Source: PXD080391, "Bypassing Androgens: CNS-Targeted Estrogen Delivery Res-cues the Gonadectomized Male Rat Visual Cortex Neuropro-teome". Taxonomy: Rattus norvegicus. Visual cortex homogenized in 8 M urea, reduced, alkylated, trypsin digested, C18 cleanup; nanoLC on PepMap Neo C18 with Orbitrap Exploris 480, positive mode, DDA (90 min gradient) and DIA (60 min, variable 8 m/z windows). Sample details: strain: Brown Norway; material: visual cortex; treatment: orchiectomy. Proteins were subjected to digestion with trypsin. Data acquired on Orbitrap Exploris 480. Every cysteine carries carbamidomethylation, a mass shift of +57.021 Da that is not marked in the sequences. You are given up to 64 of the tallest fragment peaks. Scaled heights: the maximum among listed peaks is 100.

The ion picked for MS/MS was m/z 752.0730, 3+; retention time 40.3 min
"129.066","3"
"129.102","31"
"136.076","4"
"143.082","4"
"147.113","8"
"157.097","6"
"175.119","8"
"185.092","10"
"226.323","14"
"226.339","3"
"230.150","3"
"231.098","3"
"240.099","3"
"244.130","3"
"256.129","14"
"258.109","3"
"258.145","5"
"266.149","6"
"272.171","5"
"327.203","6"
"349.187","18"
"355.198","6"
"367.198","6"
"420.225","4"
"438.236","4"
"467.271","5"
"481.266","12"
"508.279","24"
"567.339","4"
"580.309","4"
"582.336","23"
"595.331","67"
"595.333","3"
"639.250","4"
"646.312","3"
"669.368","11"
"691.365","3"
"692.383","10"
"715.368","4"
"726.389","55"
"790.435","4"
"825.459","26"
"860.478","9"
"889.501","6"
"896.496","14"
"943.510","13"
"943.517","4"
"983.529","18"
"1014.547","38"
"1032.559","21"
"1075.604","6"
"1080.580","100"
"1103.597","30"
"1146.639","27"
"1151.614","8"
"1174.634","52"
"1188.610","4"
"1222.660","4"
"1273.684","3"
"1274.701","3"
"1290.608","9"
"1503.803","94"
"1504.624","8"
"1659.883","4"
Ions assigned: [(175.119, "y1+"), (272.171, "y2+"), (582.336, "y6+"), (669.368, "y7+"), (726.389, "y8+"), (825.459, "y9+"), (896.496, "y10+"), (983.529, "y11+"), (1080.580, "y12+"), (1151.614, "y13+"), (1222.660, "y14+"), (1659.883, "y19+"), (467.271, "b5+"), (595.331, "b6+"), (692.383, "b7+"), (860.478, "b9+"), (481.266, "b10++"), (1032.559, "b11+"), (1103.597, "b12+"), (1174.634, "b13+"), (943.510, "b10-H2O+"), (1014.547, "b11-H2O+"), (567.339, "a6+"), (1075.604, "a12+"), (1146.639, "a13+"), (129.102, "int(VG-CO)"), (143.082, "int(AA)"), (157.097, "int(VG)"), (185.092, "int(PS)"), (244.130, "int(ATA)"), (256.129, "int(APS)"), (258.145, "int(SAV)"), (266.149, "int(PPA)"), (355.198, "int(PSAV)"), (367.198, "int(PPAT)"), (438.236, "int(PPATA)")]
Suggested sequence: RAPAAQPPATAAAPSAVGSPAAAPR - 99%
Error: -0.3 ppm
Matched intensity: 73%
Measured neutral mass: 2253.197 Da